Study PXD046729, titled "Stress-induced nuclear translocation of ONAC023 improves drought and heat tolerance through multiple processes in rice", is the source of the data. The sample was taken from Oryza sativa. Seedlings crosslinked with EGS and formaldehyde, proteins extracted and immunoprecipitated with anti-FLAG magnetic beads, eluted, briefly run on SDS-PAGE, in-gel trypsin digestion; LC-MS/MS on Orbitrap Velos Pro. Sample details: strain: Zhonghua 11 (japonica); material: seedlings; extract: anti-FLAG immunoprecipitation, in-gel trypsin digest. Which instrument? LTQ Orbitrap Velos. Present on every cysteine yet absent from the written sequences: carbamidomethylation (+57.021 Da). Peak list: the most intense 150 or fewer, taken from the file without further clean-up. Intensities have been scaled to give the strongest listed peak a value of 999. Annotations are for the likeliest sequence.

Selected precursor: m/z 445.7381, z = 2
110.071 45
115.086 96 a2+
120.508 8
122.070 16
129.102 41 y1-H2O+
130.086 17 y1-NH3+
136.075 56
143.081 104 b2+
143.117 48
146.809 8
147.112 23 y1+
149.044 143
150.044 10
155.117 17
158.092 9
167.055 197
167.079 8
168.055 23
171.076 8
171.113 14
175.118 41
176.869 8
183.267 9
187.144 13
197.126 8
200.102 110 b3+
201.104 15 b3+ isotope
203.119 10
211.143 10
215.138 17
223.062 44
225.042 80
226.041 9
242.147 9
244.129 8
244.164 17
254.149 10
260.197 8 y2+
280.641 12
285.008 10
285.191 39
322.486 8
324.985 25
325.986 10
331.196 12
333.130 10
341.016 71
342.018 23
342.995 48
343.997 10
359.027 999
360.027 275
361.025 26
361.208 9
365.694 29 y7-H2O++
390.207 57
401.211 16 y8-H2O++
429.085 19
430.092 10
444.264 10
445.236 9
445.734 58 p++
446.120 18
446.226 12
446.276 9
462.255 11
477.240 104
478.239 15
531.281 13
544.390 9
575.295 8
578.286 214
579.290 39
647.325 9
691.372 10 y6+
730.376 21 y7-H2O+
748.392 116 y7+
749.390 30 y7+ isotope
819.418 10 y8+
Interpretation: AAGCTAVLK, 0.99
Modifications: only the fixed ones; Error: -8.4 ppm; Intensity explained: 19%; Stretches of unproven order: C4-V7